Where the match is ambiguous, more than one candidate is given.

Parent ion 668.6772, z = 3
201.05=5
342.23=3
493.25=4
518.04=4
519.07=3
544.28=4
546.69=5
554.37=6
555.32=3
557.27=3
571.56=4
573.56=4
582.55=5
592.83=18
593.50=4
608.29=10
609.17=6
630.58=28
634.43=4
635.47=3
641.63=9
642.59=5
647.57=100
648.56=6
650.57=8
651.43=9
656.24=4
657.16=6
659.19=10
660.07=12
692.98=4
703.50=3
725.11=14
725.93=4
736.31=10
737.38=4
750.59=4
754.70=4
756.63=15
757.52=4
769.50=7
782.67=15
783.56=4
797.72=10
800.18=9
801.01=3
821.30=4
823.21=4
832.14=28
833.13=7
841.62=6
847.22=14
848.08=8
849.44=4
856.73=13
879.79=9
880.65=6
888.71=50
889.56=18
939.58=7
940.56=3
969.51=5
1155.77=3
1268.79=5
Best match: DILVDREQWLKDQM[+15.9949]AK, 0.99
Modified residues: oxidation on M14
Formula: C87H142N24O28S
Monoisotopic mass: 2003.0146 Da
Precursor error: -2.4 ppm
Bond coverage: 11 of 15
Observed mass: 2003.010 Da
Order not fixed by the main ion series: R6-E7, Q13-K16
Explained peaks:
ion	m/z
b3	342.23
y4	493.25
y9 2+	582.55
y14 3+	592.83
y5	608.29
y15 3+	630.58
y11 2+	725.11
y6	736.31
y6 13C	737.38
b12 2+	756.63
y12 2+	782.67
y13 2+	832.14
b7	841.62
y7	849.44
y14-H2O 2+ or y14-NH3 2+	879.79
y14 2+	888.71
b8	969.51
b9	1155.77
b10	1268.79

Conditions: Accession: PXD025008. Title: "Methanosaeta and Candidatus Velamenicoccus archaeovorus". Experimental condition: run type: fraction series; organism: Methanosaeta and Candidatus Velamenicoccus archaeovorus (enrichment culture); material: cells; medium: methanogenic medium with limonene as carbon source; extract: 10 000 S pellet (10kS cells); fraction: gel slice 04. The proteins had been digested by trypsin. Run on LTQ Orbitrap Velos, fragmented with CID. Fragments were measured at unit resolution, so match them within 0.5 m/z.